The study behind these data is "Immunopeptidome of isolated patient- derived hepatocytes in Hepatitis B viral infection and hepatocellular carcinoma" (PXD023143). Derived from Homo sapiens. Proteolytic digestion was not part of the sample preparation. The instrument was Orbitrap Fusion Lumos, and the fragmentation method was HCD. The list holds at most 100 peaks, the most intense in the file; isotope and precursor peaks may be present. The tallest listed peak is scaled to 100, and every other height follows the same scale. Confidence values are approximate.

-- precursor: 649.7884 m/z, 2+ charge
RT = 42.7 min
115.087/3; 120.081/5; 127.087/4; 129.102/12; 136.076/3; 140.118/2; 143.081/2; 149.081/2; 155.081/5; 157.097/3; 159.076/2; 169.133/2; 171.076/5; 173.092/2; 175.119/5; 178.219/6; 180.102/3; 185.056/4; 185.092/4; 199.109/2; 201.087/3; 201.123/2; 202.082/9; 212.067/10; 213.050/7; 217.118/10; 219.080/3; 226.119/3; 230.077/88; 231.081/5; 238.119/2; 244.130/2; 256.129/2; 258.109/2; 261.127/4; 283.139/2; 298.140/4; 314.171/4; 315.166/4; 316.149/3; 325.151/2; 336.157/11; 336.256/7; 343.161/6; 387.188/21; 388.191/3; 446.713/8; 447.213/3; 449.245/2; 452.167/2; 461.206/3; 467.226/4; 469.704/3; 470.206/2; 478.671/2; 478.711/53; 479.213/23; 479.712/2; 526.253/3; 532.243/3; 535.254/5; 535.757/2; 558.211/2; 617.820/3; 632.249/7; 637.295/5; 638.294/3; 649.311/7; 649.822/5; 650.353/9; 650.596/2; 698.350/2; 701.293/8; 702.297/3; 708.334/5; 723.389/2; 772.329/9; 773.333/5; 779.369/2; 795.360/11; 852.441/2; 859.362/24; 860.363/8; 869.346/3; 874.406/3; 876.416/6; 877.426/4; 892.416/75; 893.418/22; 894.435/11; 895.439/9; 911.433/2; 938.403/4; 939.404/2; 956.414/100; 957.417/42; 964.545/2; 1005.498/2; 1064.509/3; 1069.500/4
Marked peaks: 175.119 [y1 +R] | 467.226 [y3 +YE] | 701.293 [y5 +SM[+15.9949]] | 772.329 [y6 +A] | 859.362 [y7 +S] | 956.414 [y8 +P] | 478.711 [y8++] | 1069.500 [y9 +L] | 535.254 [y9++] | 230.077 [b2 +DN] | 343.161 [b3 +L] | 637.295 [y5-CH4SO] | 708.334 [y6-CH4SO] | 795.360 [y7-CH4SO] | 892.416 [y8-CH4SO] | 938.403 [y8-H2O] | 446.713 [y8-CH4SO++] | 469.704 [y8-H2O++] | 1005.498 [y9-CH4SO] | 526.253 [y9-H2O++] | 212.067 [b2-H2O] | 213.050 [b2-NH3] | 325.151 [b3-H2O] | 202.082 [a2] | 315.166 [a3] | 157.097 [internal-PS-CO] | 159.076 [internal-SA] | 185.092 [internal-PS] | 238.119 [internal-PSA-H2O] | 256.129 [internal-PSA] | 136.076 [imm(Y)] | 231.081 [b2 isotope] | 447.213 [y8-CH4SO++ isotope] | 470.206 [y8-H2O++ isotope] | 479.213 [y8++ isotope] | 479.712 [y8++ 2nd isotope] | 535.757 [y9++ isotope] | 638.294 [y5-CH4SO isotope] | 702.297 [y5 isotope] | 773.333 [y6 isotope] | 860.363 [y7 isotope] | 893.418 [y8-CH4SO isotope] | 939.404 [y8-H2O isotope] | 957.417 [y8 isotope]
Sequence: DNLPSASM[+15.9949]YER - 99%
Molecular formula: C53H83N15O21S | Calculated monoisotopic mass: 1297.5609 Da | Mass error: +1.1 ppm | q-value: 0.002 | Source protein: Peptidylprolyl isomerase domain and WD repeat-containing protein 1 (PPWD1, Q96BP3) | Species: Homo sapiens | Observed mass: 1297.562 Da | Residues whose order the peaks leave open: D1-N2, S7-M8, Y9-E10